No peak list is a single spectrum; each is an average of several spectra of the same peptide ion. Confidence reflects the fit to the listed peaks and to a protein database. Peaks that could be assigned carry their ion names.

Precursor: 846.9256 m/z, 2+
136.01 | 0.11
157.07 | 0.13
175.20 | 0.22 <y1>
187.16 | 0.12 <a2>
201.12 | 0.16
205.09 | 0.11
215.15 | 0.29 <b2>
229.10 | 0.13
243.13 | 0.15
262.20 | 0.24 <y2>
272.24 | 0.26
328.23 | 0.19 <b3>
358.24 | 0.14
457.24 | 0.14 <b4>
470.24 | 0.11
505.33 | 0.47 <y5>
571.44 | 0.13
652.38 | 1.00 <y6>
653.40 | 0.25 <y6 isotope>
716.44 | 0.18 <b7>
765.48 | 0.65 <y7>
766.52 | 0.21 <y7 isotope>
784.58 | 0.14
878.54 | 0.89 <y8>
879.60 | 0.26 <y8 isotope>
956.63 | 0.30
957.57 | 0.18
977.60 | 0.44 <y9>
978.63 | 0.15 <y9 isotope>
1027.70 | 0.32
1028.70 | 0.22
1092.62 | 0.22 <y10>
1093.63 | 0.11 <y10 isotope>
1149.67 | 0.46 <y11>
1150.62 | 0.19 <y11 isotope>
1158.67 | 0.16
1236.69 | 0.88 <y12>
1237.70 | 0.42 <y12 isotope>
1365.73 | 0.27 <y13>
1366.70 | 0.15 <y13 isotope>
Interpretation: VDLESGDVLIFGGESR, near certain, 99%
Formula: C73H117N19O27; Theoretical neutral mass: 1691.8366 Da

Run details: The origin of the sample is Zea mays. For these spectra the fragmentation method was HCD. The fragment scans are low resolution (about ±0.5 m/z).